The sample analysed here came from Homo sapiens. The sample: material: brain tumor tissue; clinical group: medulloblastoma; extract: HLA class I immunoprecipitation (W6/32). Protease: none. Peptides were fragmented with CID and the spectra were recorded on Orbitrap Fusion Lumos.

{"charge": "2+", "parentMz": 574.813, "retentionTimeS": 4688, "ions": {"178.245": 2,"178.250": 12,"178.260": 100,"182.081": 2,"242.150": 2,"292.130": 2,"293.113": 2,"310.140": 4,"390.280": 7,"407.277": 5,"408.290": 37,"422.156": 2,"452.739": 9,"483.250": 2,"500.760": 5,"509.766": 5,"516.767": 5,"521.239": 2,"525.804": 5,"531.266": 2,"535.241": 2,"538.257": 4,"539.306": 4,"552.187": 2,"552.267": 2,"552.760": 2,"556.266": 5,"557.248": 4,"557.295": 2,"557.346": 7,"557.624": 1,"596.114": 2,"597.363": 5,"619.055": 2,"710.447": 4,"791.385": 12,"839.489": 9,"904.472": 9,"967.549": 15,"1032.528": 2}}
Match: LPLSSVLEQY
Match confidence: 90%
Runners-up: -
Calculated mass: 1147.6125 Da | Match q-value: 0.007 | Observed mass: 1147.611 Da | Order taken from the database: L1-V6
Fragment ions:
182.081,y1
292.130,y2-18
293.113,y2-17
310.140,y2
422.156,y3-17
535.241,y4-17
552.267,y4
597.363,b6
710.447,b7
839.489,b8
967.549,b9